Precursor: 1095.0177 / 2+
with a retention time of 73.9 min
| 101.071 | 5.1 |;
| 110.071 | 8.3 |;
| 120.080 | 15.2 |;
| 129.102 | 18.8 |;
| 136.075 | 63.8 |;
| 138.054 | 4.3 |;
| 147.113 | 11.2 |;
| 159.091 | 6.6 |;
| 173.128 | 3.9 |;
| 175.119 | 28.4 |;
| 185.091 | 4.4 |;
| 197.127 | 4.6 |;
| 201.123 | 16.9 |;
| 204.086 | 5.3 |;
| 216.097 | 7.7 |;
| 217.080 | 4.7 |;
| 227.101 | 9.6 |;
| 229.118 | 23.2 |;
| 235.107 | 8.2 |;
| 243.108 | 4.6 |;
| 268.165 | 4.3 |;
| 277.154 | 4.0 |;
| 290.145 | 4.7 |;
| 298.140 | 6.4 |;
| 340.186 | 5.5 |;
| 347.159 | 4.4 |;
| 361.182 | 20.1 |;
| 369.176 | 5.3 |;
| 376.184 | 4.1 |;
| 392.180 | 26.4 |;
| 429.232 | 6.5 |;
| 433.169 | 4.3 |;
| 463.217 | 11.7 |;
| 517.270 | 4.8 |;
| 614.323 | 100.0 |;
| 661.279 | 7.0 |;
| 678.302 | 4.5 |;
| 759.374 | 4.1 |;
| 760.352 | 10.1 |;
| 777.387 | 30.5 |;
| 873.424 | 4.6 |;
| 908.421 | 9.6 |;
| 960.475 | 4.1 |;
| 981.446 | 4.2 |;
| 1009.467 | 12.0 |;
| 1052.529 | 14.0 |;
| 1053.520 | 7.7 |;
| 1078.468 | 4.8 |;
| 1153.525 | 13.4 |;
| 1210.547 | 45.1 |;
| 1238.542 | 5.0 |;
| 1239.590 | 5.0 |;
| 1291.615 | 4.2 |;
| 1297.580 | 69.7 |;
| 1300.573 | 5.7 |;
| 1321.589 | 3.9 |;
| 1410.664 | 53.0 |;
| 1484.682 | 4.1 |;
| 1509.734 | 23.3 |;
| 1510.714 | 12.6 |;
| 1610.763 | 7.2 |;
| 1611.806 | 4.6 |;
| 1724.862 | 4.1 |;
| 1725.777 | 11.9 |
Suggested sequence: DLYANTVLSGGSTM[Oxidation]FPGLGDR with an M+2 precursor
Certainty: uncertain
Also possible: DLYAN[Deamidated]TVLSGGSTM[Oxidation]FPGLGDR with an M+1 precursor [outside chance]
Deamidation and a 13C precursor both add about 1 Da.
Precursor neutral mass: 2188.021 Da (M+2 peak)
Marked peaks (top candidate):
| 101.071 | 5.1 | <unassigned>;
| 110.071 | 8.3 | <unassigned>;
| 120.080 | 15.2 | <Imm-F>;
| 129.102 | 18.8 | <unassigned>;
| 136.075 | 63.8 | <Imm-Y>;
| 138.054 | 4.3 | <unassigned>;
| 147.113 | 11.2 | <unassigned>;
| 159.091 | 6.6 | <unassigned>;
| 173.128 | 3.9 | <unassigned>;
| 175.119 | 28.4 | <y(1)+>;
| 185.091 | 4.4 | <unassigned>;
| 197.127 | 4.6 | <unassigned>;
| 201.123 | 16.9 | <a(2)+>;
| 204.086 | 5.3 | <unassigned>;
| 216.097 | 7.7 | <internal NT>;
| 217.080 | 4.7 | <unassigned>;
| 227.101 | 9.6 | <unassigned>;
| 229.118 | 23.2 | <b(2)+>;
| 235.107 | 8.2 | <internal YA>;
| 243.108 | 4.6 | <unassigned>;
| 268.165 | 4.3 | <internal PGL>;
| 277.154 | 4.0 | <internal LY>;
| 290.145 | 4.7 | <y(2)+>;
| 298.140 | 6.4 | <unassigned>;
| 340.186 | 5.5 | <unassigned>;
| 347.159 | 4.4 | <unassigned>;
| 361.182 | 20.1 | <unassigned>;
| 369.176 | 5.3 | <unassigned>;
| 376.184 | 4.1 | <unassigned>;
| 392.180 | 26.4 | <b(3)+>;
| 429.232 | 6.5 | <unassigned>;
| 433.169 | 4.3 | <unassigned>;
| 463.217 | 11.7 | <b(4)+>;
| 517.270 | 4.8 | <y(5)+>;
| 614.323 | 100.0 | <y(6)+>;
| 661.279 | 7.0 | <b(6)-NH3+>;
| 678.302 | 4.5 | <b(6)+>;
| 759.374 | 4.1 | <unassigned>;
| 760.352 | 10.1 | <b(7)-NH3+>;
| 777.387 | 30.5 | <unassigned>;
| 873.424 | 4.6 | <b(8)-NH3+>;
| 908.421 | 9.6 | <y(8)+>;
| 960.475 | 4.1 | <unassigned>;
| 981.446 | 4.2 | <unassigned>;
| 1009.467 | 12.0 | <y(9)+>;
| 1052.529 | 14.0 | <unassigned>;
| 1053.520 | 7.7 | <unassigned>;
| 1078.468 | 4.8 | <unassigned>;
| 1153.525 | 13.4 | <y(11)+>;
| 1210.547 | 45.1 | <y(12)+>;
| 1238.542 | 5.0 | <unassigned>;
| 1239.590 | 5.0 | <unassigned>;
| 1291.615 | 4.2 | <unassigned>;
| 1297.580 | 69.7 | <y(13)+>;
| 1300.573 | 5.7 | <unassigned>;
| 1321.589 | 3.9 | <unassigned>;
| 1410.664 | 53.0 | <y(14)+>;
| 1484.682 | 4.1 | <unassigned>;
| 1509.734 | 23.3 | <y(15)+>;
| 1510.714 | 12.6 | <unassigned>;
| 1610.763 | 7.2 | <unassigned>;
| 1611.806 | 4.6 | <unassigned>;
| 1724.862 | 4.1 | <unassigned>;
| 1725.777 | 11.9 | <unassigned>

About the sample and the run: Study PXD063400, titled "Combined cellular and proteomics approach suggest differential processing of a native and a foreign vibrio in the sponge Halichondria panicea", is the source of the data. Experimental condition: organism: Halichondria panicea; material: dissociated sponge cells. Proteolysis: trypsin. MS2 spectra: HCD, acquired on Q Exactive Plus.